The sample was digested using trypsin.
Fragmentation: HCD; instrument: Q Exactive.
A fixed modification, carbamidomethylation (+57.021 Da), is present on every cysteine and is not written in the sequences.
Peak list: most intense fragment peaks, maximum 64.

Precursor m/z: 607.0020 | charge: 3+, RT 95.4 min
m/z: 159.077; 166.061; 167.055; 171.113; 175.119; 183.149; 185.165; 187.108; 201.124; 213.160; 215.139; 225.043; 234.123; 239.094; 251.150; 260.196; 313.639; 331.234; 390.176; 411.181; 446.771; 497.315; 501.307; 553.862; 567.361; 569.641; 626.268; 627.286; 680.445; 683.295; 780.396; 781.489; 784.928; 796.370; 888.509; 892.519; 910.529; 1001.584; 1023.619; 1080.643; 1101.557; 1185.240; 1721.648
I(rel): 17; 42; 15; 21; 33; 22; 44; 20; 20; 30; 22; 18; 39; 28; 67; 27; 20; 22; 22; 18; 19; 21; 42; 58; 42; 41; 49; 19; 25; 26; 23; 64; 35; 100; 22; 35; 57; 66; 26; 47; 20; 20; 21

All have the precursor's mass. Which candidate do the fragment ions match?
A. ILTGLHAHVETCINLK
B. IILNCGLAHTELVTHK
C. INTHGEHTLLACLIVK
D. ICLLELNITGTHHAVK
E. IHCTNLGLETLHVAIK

Best fit: E
Matches (b and y ions) = 2 for A, 0 for B, 0 for C, 0 for D and 15 for E.

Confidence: 0.99
Peaks accounted for: y2 (260.196), y3 (331.234), y5 (567.361), y6 (680.445), y7 (781.489), y8 (910.529), y9 (1023.619), y10 (1080.643), y14++ (784.928), b2 (251.150), b3 (411.181), b5 (626.268), b5++ (313.639), b7 (796.370), b14++ (780.396), y8-H2O (892.519), y8-H2O++ (446.771), b7-NH3++ (390.176), LG internal (171.113), TL internal (215.139)